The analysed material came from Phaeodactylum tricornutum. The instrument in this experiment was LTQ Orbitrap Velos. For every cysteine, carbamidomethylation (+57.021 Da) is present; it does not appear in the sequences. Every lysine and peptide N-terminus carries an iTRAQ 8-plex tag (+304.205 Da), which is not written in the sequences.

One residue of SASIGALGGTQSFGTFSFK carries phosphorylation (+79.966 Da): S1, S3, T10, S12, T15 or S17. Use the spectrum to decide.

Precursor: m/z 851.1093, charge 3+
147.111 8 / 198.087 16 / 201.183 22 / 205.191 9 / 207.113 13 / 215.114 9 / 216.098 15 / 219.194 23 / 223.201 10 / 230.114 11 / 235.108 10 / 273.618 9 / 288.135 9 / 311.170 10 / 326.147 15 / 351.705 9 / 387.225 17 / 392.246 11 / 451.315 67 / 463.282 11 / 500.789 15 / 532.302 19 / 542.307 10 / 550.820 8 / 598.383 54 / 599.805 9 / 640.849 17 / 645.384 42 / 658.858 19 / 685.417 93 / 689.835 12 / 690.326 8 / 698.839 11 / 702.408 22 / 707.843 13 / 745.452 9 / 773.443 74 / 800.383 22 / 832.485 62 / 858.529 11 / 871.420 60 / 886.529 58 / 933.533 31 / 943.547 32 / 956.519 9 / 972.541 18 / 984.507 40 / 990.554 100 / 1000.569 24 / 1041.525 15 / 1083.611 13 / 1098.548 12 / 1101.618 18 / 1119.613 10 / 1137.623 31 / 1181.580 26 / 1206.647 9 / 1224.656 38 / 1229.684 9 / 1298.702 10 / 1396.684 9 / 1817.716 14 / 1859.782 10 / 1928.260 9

Fits S3, not S1: b1 at 392.246 and b2 at 463.282. What is seen for b5 at 800.383, b6 at 871.420 and b7 at 984.507 fits S3 and does not fit T10. When tested against b6 at 871.420, b7 at 984.507 and y8 at 1224.656, the placement at S3 holds and the placement at S12 does not. The modification is on S3: SAS[+79.9663]IGALGGTQSFGTFSFK.

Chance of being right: 99%
Assigned peaks: int(QS-H2O) = 198.087, int(SF-CO) = 207.113, int(QS) = 216.098, int(TQ) = 230.114, int(SF) = 235.108, b1 = 392.246, y1 = 451.315, b2 = 463.282, b3-H3PO4 = 532.302, y2 = 598.383, b4-H3PO4 = 645.384, y3 = 685.417, b5-H3PO4 = 702.408, b6-H3PO4 = 773.443, b5 = 800.383, y4 = 832.485, b6 = 871.420, b7-H3PO4 = 886.529, y5 = 933.533, b8-H3PO4 = 943.547, a7 = 956.519, y6-H2O = 972.541, b7 = 984.507, y6 = 990.554, b9-H3PO4 = 1000.569, b8 = 1041.525, b9 = 1098.548, b10-H3PO4 = 1101.618, y7-H2O = 1119.613, y7 = 1137.623, b10-H2O = 1181.580, y8-H2O = 1206.647, y8 = 1224.656, b11-H3PO4 = 1229.684, b12-H2O = 1396.684